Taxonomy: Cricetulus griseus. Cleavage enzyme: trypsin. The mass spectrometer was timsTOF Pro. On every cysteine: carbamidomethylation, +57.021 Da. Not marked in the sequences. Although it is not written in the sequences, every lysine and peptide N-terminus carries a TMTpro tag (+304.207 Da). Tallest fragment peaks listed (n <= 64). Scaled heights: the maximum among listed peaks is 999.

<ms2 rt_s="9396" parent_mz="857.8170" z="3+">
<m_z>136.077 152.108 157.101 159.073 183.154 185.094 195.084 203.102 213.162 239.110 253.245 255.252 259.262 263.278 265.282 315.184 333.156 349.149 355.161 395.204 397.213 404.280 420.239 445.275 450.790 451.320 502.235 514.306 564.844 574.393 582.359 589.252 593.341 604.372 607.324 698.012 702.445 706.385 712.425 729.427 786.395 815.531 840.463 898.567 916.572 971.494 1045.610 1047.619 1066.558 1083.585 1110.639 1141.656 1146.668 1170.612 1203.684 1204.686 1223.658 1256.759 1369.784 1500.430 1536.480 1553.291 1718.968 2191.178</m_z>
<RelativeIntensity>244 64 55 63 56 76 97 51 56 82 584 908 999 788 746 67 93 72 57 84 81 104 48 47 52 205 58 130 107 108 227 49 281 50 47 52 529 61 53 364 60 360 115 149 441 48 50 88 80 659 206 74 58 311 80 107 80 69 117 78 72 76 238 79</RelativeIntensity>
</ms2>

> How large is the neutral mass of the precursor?
Applying (m/z − 1.00728) × 3 yields 2570.429 Da.

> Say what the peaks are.
451.320 y1
582.359 y2
729.427 y3
1083.585 y6
1170.612 y7
404.280 b1
574.393 b3
702.445 b4
815.531 b5
916.572 b6
1045.610 b7
1146.668 b8
1203.684 b9
840.463 y4-17
1066.558 y6-17
898.567 b6-18
355.161 internal PEQ
1204.686 b9 isotope

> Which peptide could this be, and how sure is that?
1. VLGQLTETGVVSPEQFMK, 0.99

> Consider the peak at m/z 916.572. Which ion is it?
The identity of the m/z 916.572 peak is b6: the first 6 residues (VLGQLT), charge 1+.

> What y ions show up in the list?
y1, y2, y3, y6 and y7.